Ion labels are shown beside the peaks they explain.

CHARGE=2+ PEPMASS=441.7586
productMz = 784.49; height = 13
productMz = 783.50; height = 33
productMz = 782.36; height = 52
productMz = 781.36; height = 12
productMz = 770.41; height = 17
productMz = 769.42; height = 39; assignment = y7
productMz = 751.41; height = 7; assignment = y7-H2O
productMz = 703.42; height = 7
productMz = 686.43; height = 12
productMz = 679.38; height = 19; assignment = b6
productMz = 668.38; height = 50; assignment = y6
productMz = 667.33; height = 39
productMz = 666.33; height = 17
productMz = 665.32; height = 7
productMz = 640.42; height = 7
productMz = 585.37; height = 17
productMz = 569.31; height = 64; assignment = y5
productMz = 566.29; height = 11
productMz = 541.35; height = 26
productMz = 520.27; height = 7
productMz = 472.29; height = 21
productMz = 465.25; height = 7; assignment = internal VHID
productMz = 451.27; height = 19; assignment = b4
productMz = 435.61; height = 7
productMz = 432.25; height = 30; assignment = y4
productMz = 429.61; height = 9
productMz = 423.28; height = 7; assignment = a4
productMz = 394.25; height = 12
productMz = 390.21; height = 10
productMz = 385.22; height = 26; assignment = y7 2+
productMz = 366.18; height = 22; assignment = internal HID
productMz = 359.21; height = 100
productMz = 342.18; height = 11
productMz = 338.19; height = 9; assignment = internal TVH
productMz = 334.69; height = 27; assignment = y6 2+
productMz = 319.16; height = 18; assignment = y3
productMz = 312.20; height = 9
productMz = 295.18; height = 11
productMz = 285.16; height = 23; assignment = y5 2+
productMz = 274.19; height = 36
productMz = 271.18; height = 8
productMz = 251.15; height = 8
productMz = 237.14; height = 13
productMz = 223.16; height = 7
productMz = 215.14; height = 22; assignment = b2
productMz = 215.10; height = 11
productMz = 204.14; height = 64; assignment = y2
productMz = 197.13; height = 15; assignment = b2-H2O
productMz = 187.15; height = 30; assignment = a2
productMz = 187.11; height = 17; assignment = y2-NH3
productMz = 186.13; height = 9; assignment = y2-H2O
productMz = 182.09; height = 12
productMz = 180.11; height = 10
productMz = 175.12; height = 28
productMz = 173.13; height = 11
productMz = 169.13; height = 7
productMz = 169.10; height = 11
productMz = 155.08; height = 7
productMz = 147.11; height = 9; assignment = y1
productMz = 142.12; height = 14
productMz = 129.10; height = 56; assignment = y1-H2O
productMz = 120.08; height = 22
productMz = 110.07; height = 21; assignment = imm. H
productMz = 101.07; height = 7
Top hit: LTVHIDGK
Chance of being right: 99%
Theoretical neutral mass: 881.4971 Da
Matched intensity: 47%
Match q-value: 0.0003
Source protein: NADH:ubiquinone oxidoreductase (C3Y92_00840, A0A4V0YQC9)
Precursor neutral mass: 881.503 Da
Cleavage: one end was not made by the enzyme

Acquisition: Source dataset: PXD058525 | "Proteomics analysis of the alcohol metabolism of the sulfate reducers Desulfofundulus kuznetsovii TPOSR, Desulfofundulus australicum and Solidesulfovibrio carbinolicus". Sample details: material: cells; genotype: wild type; treatment: electron donor: ethanol; dose: 20 mM; medium: sulfate basal medium with cobalt and vitamin B12; time: mid-exponential phase. Enzymatic digestion was performed using trypsin. The fragmentation method was HCD, and the measurements were made on Orbitrap Exploris 480.